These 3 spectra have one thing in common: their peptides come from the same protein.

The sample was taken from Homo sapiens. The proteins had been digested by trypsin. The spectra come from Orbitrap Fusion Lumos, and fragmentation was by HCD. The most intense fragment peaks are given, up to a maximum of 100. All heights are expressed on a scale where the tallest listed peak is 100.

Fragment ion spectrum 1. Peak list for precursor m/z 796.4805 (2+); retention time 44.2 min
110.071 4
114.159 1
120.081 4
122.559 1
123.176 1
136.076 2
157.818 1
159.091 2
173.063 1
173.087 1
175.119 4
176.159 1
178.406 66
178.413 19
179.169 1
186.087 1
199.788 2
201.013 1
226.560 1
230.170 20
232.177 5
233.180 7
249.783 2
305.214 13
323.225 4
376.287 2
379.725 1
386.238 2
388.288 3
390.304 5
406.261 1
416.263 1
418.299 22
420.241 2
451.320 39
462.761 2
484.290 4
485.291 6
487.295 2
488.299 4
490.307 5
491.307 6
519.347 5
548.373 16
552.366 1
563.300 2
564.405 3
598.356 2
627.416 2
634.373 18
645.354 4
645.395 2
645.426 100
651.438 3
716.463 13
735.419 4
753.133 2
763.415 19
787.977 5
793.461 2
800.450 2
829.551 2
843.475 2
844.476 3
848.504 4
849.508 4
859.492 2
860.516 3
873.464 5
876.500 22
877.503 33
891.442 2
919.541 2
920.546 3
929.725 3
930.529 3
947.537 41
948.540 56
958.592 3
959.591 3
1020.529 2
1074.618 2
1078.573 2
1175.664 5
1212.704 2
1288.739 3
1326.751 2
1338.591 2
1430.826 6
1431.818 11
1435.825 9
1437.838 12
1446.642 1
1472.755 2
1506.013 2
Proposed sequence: (tmtpro)-LTDELAPPK(tmtpro)
Probability: 99%
Matched peaks: tag ion = 305.214 | a1 = 390.304 | b1 = 418.299 | y1 = 451.320 | b2 = 519.347 | y2 = 548.373 | y3-H2O = 627.416 | b3 = 634.373 | y3 = 645.426 | y4 = 716.463 | a4 = 735.419 | b4 = 763.415 | y5 = 829.551 | a5 = 848.504 | a5 isotope = 849.508 | b5 = 876.500 | a6 = 919.541 | b6 = 947.537 | y6 = 958.592 | y6 isotope = 959.591

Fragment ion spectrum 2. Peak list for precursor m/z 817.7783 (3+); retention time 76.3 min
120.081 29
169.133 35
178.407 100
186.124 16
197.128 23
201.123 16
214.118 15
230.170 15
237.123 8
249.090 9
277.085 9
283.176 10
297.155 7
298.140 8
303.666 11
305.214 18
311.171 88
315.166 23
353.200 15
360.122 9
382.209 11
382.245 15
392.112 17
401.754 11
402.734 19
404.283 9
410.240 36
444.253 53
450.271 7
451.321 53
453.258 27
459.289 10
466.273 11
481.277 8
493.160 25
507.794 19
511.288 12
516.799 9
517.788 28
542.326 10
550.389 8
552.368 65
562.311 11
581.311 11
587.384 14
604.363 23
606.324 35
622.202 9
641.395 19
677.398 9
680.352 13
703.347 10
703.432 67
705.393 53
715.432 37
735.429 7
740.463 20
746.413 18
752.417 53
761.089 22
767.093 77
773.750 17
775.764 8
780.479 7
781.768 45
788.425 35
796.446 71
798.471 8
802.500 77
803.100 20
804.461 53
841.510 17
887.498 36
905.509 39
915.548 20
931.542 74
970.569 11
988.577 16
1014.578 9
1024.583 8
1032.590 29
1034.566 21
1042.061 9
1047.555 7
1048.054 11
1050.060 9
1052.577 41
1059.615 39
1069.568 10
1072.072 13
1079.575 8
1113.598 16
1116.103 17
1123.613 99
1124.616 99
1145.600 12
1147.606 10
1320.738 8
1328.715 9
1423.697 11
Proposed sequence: (tmtpro)-VAEVVETM(ox)EDLVTYTK(tmtpro)
Probability: 99%
Matched peaks: tag ion = 305.214 | b1 = 404.283 | y1 = 451.321 | y2 = 552.368 | b3 = 604.363 | b4 = 703.432 | y3 = 715.432 | precursor-CH4SO^3+ = 796.446 | y4-H2O = 798.471 | b5 = 802.500 | y5 = 915.548 | b6 = 931.542 | b7-H2O = 1014.578 | b7 = 1032.590 | b10 = 1423.697

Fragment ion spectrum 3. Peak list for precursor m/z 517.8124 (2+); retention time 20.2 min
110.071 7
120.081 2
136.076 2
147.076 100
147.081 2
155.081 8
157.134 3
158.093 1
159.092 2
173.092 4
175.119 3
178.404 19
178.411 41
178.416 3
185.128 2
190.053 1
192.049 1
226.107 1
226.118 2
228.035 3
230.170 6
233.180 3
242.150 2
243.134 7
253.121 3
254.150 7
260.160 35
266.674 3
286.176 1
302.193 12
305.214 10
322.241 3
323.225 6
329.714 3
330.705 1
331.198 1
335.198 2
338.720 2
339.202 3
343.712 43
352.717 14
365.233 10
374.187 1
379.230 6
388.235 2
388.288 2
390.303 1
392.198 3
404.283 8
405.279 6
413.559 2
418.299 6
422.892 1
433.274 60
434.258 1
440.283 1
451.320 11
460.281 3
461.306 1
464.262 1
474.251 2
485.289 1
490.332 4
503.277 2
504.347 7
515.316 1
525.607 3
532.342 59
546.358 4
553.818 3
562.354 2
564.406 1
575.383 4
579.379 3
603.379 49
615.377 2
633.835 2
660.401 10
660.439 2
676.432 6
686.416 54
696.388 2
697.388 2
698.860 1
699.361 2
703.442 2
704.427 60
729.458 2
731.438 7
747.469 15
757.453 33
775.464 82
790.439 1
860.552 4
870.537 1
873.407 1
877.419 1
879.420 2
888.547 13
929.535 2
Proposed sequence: (tmtpro)-QVATALQ
Probability: 99%
Matched peaks: y1 = 147.076 | internal AT-H2O = 155.081 | internal AL-CO = 157.134 | internal AT = 173.092 | internal AL = 185.128 | y2-H2O = 242.150 | y2-NH3 = 243.134 | y2 = 260.160 | internal TAL = 286.176 | tag ion = 305.214 | y3 = 331.198 | a1 = 405.279 | b1 = 433.274 | a2 = 504.347 | b2-NH3 = 515.316 | b2 = 532.342 | a3 = 575.383 | b3 = 603.379 | a4 = 676.432 | b4-H2O = 686.416 | b4 = 704.427 | a5 = 747.469 | b5-H2O = 757.453 | b5 = 775.464 | a6 = 860.552 | b6-H2O = 870.537 | b6 = 888.547

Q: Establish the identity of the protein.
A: Vinculin (VCL, P18206).

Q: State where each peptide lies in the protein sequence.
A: VAEVVETMEDLVTYTK (147-162), QVATALQ (465-471), LTDELAPPK (854-862).

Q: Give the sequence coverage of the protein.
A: The covered part amounts to 32 of 1134 residues (3%).